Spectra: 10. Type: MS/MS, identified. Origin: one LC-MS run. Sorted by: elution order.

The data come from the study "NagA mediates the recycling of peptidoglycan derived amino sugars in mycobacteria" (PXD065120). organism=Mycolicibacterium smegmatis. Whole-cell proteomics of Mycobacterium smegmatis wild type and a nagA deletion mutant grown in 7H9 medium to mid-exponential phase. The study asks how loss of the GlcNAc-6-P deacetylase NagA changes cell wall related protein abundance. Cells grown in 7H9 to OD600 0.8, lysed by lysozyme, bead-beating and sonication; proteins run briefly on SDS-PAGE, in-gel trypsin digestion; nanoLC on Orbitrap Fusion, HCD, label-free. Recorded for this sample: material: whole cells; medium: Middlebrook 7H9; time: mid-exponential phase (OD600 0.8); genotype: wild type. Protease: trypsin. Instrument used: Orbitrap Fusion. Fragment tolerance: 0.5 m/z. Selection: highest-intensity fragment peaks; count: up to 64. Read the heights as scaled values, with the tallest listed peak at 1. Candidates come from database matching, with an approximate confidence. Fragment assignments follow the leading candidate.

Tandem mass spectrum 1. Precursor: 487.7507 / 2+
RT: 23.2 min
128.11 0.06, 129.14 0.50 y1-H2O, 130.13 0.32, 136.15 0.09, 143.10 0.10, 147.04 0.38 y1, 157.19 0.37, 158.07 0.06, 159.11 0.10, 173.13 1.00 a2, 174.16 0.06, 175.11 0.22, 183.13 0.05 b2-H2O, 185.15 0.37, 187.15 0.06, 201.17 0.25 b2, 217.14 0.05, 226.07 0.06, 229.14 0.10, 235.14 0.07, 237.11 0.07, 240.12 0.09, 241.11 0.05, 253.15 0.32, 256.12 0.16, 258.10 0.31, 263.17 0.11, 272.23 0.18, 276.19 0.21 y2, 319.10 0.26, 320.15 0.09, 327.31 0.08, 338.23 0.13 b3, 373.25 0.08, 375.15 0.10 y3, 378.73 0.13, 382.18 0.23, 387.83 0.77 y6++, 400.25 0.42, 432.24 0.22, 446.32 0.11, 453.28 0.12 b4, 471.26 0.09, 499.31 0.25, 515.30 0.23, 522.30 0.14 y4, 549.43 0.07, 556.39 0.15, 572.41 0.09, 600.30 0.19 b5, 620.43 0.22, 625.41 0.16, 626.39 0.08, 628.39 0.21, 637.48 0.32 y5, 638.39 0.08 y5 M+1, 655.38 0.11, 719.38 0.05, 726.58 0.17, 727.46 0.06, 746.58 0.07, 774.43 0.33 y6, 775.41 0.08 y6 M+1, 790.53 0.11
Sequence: TVHDFVEK
Estimated confidence: very high, 99%
Protein match: Acyl-CoA dehydrogenase FadE3 (fadE3, I7FI16); Residues the ladder does not order: T1-V2

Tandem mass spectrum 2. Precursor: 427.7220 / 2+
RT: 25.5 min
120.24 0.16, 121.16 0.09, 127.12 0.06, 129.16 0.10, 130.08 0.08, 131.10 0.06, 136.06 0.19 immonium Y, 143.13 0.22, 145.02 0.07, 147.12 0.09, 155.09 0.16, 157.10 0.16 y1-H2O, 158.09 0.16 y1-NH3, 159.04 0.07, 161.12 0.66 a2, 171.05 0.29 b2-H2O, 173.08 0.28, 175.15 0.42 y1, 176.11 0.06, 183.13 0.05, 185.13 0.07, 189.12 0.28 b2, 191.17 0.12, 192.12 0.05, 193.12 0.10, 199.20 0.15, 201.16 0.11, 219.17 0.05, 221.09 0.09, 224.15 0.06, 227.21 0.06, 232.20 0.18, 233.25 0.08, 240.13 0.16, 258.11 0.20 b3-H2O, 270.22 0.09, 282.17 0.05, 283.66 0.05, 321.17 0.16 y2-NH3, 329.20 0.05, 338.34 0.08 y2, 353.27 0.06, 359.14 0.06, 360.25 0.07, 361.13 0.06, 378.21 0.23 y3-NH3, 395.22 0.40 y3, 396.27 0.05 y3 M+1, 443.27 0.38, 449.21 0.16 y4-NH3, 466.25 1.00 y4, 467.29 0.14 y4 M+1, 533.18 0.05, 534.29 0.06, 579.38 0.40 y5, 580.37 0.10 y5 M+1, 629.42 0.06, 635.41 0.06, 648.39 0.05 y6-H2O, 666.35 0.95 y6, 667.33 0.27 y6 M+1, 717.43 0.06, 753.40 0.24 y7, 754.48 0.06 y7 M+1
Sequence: TSSLAGYR
Estimated confidence: very high, 99%
Protein match: Aminotransferase (MSMEG_5121, A0R2I0); Residues the ladder does not order: none

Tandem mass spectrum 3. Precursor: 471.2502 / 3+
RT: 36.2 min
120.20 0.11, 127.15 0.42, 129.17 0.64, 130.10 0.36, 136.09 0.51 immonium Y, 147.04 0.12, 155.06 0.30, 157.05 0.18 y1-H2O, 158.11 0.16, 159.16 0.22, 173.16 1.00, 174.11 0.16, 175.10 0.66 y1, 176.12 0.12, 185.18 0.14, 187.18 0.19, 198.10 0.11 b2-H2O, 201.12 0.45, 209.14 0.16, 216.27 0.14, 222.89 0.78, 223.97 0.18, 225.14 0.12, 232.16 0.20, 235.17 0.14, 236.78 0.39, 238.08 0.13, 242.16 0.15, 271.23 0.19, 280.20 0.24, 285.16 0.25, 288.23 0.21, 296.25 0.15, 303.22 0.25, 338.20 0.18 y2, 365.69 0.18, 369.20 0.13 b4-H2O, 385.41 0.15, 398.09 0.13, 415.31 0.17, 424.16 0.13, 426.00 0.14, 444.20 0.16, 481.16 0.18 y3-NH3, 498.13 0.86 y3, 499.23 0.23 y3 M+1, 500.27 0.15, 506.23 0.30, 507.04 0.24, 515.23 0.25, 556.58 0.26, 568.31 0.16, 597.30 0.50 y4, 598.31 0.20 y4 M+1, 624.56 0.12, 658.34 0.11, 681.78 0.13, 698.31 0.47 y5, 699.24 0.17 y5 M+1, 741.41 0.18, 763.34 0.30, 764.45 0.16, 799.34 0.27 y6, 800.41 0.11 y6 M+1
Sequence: SKNGLLTTVC(cam)YR
Estimated confidence: very high, 99%
Protein match: Glycerol kinase (glpK, I7FVN6); Residues the ladder does not order: S1-L6

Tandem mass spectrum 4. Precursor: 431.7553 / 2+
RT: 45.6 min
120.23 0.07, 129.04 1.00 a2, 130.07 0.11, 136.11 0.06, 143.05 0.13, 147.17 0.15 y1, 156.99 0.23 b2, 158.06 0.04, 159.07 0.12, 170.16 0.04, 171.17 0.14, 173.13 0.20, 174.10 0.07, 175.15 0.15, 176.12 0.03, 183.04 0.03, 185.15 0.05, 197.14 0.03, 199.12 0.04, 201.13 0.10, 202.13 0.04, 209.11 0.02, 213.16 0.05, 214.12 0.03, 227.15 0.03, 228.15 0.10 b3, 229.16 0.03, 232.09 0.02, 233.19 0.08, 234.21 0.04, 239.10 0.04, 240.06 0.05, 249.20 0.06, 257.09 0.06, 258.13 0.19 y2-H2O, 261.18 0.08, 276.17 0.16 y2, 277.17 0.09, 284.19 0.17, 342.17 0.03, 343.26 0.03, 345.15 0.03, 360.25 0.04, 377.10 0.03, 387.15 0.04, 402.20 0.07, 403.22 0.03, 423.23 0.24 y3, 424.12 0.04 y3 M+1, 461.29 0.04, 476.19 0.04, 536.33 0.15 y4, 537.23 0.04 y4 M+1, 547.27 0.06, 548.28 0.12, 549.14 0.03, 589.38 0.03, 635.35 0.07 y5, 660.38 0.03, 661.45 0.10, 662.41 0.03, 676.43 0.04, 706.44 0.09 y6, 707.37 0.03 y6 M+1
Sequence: GVAVIFEK
Estimated confidence: very high, 99%
Protein match: Ornithine carbamoyltransferase (argF, A0QYS8); Residues the ladder does not order: G1-V2

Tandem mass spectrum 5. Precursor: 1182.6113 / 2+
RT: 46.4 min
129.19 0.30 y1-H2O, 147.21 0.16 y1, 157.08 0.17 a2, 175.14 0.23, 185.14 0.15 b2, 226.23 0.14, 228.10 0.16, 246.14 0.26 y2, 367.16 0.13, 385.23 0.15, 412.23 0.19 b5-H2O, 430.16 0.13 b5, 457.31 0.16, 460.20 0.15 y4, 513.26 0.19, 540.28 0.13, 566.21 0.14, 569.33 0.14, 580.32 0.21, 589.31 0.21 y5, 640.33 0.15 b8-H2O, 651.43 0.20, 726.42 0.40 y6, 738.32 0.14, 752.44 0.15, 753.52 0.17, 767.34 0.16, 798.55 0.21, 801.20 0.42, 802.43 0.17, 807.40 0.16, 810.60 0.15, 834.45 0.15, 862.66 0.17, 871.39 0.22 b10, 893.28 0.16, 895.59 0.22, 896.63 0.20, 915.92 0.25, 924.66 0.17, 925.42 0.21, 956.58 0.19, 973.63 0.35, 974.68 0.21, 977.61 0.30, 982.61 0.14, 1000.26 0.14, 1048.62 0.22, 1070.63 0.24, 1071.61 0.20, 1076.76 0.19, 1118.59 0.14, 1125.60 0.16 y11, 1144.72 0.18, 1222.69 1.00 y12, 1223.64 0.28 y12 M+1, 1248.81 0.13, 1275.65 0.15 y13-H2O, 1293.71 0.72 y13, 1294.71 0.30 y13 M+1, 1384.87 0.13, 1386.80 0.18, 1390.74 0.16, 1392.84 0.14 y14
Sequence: ALSSAGNGNVTVAPTGAGIHEVDVK
Estimated confidence: very high, 99%
Protein match: Uncharacterized protein MSMEG_5790/MSMEI_5637 (MSMEG_5790, A0R4D0); Residues the ladder does not order: A1-L2, S3-A5, G6-V10, T15-I19, V22-D23

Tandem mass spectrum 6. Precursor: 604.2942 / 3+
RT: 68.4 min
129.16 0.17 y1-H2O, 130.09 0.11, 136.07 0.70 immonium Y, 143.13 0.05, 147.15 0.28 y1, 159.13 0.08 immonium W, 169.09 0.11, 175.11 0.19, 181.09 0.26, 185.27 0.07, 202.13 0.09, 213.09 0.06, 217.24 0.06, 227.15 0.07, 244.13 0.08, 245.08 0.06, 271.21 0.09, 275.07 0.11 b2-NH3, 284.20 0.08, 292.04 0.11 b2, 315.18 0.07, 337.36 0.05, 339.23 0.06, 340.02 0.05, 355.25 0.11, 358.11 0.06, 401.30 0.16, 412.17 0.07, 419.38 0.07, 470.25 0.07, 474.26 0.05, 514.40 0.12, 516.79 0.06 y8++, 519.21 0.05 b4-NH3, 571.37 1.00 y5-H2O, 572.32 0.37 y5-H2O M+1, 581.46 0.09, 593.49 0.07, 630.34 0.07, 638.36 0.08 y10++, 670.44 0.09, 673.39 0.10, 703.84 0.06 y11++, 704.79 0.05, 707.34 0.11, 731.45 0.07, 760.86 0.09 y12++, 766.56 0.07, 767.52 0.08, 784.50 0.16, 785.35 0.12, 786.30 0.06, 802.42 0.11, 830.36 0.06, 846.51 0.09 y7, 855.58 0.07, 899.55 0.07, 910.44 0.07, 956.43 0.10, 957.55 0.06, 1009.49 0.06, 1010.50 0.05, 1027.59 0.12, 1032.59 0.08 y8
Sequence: YQLMDQWEKDDLVK
Estimated confidence: very high, 99%
Protein match: catalase (MSMEI_6071, I7GAC8); Residues the ladder does not order: Y1-Q2, D5-Q6, E8-V13

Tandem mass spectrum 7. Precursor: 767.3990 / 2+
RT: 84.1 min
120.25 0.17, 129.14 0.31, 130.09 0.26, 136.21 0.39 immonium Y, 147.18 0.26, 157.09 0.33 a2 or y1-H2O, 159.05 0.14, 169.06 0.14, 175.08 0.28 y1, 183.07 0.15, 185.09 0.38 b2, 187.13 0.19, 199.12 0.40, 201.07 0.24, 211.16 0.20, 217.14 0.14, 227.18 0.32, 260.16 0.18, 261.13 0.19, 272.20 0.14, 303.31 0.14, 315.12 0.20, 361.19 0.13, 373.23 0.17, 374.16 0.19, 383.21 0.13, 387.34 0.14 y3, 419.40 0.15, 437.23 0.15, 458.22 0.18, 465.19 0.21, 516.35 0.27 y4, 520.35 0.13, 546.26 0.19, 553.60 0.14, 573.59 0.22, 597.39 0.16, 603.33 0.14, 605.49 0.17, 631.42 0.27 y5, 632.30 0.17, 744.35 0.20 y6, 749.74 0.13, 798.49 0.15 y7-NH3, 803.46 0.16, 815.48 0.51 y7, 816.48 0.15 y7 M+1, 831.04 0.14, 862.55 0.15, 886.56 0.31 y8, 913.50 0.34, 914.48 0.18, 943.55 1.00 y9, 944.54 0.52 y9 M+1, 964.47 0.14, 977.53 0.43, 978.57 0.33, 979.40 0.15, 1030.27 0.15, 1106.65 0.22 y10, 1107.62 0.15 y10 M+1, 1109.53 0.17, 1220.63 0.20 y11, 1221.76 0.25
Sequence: LAENYGAALDEVLR
Estimated confidence: very high, 99%
Protein match: Large ribosomal subunit protein uL1 (rplA, A0QS46); Residues the ladder does not order: L1-A2, V12-L13

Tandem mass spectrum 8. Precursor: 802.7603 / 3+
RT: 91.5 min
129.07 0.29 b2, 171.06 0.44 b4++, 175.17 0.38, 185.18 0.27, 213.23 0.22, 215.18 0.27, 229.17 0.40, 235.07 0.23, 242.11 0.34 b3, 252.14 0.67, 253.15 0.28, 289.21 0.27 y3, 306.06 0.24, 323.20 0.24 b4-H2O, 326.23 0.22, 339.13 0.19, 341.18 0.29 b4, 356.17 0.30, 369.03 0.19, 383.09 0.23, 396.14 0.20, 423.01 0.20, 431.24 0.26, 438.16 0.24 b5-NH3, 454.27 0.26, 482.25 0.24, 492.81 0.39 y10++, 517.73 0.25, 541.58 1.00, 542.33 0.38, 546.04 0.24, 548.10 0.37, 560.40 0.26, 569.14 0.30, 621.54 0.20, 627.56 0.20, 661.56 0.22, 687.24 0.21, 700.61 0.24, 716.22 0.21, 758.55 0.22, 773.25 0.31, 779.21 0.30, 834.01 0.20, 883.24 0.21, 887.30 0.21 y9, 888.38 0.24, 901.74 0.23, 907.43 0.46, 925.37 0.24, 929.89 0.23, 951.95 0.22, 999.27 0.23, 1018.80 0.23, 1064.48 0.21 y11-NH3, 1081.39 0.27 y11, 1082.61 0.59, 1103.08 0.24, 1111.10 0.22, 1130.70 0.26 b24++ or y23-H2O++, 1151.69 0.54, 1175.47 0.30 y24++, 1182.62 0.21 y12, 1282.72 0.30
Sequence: GAIVNISSIGAQITPPGSGYYAAAK
Estimated confidence: high, 90%
Protein match: Short chain dehydrogenase (MSMEG_2026, A0QU00); Residues the ladder does not order: N5-I13, G17-A22, A23-K25

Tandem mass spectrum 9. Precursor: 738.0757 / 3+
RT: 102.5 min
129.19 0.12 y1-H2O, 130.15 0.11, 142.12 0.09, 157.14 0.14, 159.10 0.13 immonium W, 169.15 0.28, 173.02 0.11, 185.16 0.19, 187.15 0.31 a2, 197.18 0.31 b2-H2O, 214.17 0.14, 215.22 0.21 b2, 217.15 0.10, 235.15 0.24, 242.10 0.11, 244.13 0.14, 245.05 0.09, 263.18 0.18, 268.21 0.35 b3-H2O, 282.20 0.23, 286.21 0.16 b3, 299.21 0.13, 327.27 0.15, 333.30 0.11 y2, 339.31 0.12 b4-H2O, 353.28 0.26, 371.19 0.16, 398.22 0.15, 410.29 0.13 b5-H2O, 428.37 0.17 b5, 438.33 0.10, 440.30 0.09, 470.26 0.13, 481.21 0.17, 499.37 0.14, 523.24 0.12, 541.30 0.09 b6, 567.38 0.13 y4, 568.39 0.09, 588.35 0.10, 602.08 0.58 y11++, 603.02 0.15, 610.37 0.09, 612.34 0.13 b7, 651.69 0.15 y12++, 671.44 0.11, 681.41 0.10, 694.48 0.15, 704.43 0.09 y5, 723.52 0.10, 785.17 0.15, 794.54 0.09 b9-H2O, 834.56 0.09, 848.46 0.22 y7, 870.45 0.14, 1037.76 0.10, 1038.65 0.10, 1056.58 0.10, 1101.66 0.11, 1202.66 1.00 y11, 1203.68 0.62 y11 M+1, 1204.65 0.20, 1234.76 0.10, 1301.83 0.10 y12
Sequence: LTAAALALSVVPGSLGSHSFWK
Estimated confidence: very high, 99%
Protein match: DoxX (MSMEI_3172, I7FDP6); Residues the ladder does not order: L1-T2, L8-V10, P12-L15, G16-S17, S19-F20, W21-K22

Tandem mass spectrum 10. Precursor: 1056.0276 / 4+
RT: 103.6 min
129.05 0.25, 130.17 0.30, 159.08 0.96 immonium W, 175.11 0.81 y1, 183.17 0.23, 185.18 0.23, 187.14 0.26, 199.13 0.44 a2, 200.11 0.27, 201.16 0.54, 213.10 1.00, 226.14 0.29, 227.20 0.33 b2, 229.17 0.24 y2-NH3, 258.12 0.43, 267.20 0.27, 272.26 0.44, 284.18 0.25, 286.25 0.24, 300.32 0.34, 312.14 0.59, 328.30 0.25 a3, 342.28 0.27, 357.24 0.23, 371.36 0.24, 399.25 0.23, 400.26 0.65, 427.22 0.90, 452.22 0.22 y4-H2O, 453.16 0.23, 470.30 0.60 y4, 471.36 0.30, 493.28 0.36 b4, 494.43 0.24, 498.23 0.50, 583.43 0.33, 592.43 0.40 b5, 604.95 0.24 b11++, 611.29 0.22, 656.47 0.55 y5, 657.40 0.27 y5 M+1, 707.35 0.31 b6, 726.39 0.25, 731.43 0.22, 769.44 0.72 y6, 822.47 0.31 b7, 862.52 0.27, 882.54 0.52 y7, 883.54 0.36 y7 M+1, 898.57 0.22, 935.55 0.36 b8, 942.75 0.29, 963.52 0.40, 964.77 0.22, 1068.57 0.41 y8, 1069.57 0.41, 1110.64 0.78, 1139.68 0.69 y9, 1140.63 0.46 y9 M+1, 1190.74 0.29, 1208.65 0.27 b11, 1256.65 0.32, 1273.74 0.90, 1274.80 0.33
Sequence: LIEHVDDLTDGLTEEVSSYRPTPEANSIAWLLWHSAR
Estimated confidence: high, 90%
Protein match: Chorismate synthase (MSMEG_0887, A0QQV2); Residues the ladder does not order: E3-H4, T9-G11, L12-I28, H34-A36